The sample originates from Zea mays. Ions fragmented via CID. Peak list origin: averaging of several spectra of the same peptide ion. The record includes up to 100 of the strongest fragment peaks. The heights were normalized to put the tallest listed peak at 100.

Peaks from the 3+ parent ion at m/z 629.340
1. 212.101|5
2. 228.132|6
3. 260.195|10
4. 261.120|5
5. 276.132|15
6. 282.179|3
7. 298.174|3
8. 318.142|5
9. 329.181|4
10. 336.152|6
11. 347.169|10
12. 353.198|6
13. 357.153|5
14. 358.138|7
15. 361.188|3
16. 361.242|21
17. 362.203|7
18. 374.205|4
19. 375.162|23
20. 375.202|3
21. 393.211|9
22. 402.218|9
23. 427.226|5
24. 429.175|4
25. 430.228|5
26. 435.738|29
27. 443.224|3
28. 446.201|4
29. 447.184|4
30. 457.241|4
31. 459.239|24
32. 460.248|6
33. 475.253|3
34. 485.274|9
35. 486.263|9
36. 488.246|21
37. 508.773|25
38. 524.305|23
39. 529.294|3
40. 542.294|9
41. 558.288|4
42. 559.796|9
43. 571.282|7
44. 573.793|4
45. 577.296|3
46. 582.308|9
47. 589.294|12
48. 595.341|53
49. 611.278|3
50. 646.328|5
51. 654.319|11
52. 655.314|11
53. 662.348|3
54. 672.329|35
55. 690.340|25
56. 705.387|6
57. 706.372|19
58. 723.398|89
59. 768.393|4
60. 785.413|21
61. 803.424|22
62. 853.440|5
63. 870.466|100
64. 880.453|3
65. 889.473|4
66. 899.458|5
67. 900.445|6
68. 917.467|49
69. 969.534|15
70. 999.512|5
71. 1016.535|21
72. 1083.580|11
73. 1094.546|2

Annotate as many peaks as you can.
{"y2 +LK": 260.195, "y3 +T": 361.242, "y4 +Y": 524.305, "y5 +A": 595.341, "y5(2+)": 298.174, "y6 +Q": 723.398, "y6(2+)": 362.203, "y7 +F": 870.466, "y7(2+)": 435.738, "y8 +V": 969.534, "y8(2+)": 485.274, "y9 +N": 1083.580, "y9(2+)": 542.294, "b2 +NP": 212.101, "b3 +Y": 375.162, "b4 +I": 488.246, "b5 +T": 589.294, "b6 +T": 690.340, "b7 +L": 803.424, "b8 +N": 917.467, "b9 +V": 1016.535, "y6-18": 705.387, "y6-17": 706.372, "y6-18(2+)": 353.198, "y7-17": 853.440, "y7-17(2+)": 427.226, "b3-18": 357.153, "b3-17": 358.138, "b5-18": 571.282, "b6-18": 672.329, "b7-18": 785.413, "b8-18": 899.458, "b8-17": 900.445, "b9-17": 999.512, "a3": 347.169, "a4": 460.248, "a6": 662.348, "a8": 889.473, "internal-LN": 228.132, "internal-PY": 261.120, "internal-FQ": 276.132, "internal-AYT-18": 318.142, "internal-TLN": 329.181, "internal-AYT": 336.152, "internal-NVF": 361.188, "internal-PYI": 374.205, "internal-VFQ": 375.202, "internal-TTLN": 430.228, "internal-PYIT": 475.253}

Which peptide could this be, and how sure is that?
NPYITTLNVFQAYTLK (prob. 0.99)

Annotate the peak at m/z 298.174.
The signal at m/z 298.174 is annotated y5(2+): the last 5 residues (AYTLK), charge 2+.